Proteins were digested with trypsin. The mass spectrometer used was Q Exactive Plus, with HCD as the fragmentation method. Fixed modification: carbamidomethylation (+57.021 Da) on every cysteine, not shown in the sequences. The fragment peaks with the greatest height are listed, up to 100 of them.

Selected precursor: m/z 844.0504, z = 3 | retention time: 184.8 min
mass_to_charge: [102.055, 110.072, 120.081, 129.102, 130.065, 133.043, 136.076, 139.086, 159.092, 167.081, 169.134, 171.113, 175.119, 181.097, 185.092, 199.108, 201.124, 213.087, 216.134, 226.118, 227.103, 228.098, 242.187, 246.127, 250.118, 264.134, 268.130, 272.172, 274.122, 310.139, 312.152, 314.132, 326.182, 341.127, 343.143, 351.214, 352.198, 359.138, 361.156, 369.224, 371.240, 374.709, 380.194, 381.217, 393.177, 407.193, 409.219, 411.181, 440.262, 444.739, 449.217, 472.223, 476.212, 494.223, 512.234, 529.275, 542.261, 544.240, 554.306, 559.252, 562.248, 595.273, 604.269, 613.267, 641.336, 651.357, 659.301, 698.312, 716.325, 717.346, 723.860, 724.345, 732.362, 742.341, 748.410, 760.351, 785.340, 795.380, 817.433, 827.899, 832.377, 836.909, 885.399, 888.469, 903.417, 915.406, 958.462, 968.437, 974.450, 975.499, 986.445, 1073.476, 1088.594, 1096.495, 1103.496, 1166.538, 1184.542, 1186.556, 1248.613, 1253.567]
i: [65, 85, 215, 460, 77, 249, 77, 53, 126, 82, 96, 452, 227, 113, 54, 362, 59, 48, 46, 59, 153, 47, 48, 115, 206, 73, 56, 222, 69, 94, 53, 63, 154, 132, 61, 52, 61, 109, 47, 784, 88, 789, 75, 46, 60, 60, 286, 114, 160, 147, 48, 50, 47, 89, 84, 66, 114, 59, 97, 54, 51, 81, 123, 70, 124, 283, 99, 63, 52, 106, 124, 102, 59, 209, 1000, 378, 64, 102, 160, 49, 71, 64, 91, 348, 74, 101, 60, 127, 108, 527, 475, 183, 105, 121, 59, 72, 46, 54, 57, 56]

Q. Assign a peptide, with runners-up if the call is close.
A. TPPDTTFPEPTCLSAS[Phospho]PPNAPPR (very strong, 99%)

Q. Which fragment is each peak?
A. y7 at 748.410, y7++ at 374.709, y3 at 369.224, y10-H3PO4 at 975.499, b9 at 986.445, a2 at 171.113, b7 at 760.351, b2 at 199.108, y9-H3PO4 at 888.469, y8-H3PO4++ at 409.219, y6 at 651.357, C(cam) immonium at 133.043, y1 at 175.119, y2 at 272.172, F immonium at 120.081, b7-H2O at 742.341, y10 at 1073.476, y8-H3PO4 at 817.433, y4 at 440.262, y6++ at 326.182, PE internal at 227.103, y9-H3PO4++ at 444.739, PTC-H2O internal at 341.127, b9-H2O at 968.437, y14-H3PO4++ at 723.860, CL-CO internal at 246.127, b2-H2O at 181.097, PTC internal at 359.138, y11-H3PO4 at 1088.594, y8 at 915.406, PPDTTF internal at 659.301, y5 at 554.306, PPD internal at 310.139, b5-H2O at 494.223, b5 at 512.234, b6-H2O at 595.273, PPNA internal at 380.194, CL internal at 274.122, E immonium at 102.055, y16-H3PO4++ at 836.909, PDT internal at 314.132, y3-NH3 at 352.198, CLS-H2O internal at 343.143, b4-H2O at 393.177, LS internal at 201.124, y12-H3PO4 at 1248.613, PD-CO internal at 185.092, y11 at 1186.556, PTCLS internal at 559.252, y3-H2O at 351.214, PDTTF internal at 562.248, PTCL internal at 472.223, PD internal at 213.087, CLS internal at 361.156, b11 at 1184.542

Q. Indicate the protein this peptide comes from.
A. Rho GTPase-activating protein 10 (ARHGAP10, A1A4S6), residues 576 to 598.

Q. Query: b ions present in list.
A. b2, b5, b7, b9 and b11.